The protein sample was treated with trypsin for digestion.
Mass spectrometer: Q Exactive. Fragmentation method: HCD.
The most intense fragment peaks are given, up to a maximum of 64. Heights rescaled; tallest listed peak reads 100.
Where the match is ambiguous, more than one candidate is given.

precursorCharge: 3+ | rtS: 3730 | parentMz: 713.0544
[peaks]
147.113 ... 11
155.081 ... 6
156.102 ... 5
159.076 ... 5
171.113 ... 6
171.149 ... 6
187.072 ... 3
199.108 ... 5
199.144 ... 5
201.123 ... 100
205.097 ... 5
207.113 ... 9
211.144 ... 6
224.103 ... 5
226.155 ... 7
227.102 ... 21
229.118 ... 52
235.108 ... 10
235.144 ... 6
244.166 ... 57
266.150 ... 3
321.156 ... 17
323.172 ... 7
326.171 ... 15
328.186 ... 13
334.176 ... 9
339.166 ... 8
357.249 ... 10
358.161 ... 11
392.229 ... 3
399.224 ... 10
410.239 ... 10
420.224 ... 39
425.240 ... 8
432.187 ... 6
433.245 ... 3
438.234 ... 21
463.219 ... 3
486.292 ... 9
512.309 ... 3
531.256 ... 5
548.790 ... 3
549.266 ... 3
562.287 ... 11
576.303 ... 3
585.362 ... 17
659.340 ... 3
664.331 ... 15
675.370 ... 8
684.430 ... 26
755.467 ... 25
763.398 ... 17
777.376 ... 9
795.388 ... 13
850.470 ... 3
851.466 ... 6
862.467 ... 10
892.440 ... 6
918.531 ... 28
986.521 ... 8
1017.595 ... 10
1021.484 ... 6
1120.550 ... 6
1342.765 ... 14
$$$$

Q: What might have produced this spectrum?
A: DIEPGPSVPEVVYAVVEIPK (0.99)

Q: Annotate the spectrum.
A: a2 (201.123), y2 (244.166), b2 (229.118), y8 (918.531), y6 (684.430), y7 (755.467), int PGPSV (438.234), int EP (227.102), y5 (585.362), int VPE (326.171), y12 (1342.765), int EVV (328.186), b8 (795.388), y1 (147.113), b3 (358.161), int YA (235.108), y3 (357.249), y9 (1017.595), int AVVE (399.224), int VYA (334.176), y4 (486.292), b8-H2O (777.376), int YA-CO (207.113), int VPEV (425.240), int PGPS (339.166), y2-H2O (226.155), int VV-CO (171.149), int AV (171.113), b10 (1021.484), b11 (1120.550), b9 (892.440), int PG (155.081), int IP (211.144), int VV (199.144), int EP-CO (199.108), int VVYA (433.245), int PEVVYA (659.340)

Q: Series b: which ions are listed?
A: b2, b3, b8, b9, b10 and b11.

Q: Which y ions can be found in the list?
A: y1, y2, y3, y4, y5, y6, y7, y8, y9 and y12.

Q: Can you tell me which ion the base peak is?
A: At m/z 201.123 the ion is a2, which denotes the first 2 residues (DI), charge 1+, minus CO.

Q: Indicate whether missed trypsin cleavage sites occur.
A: Zero.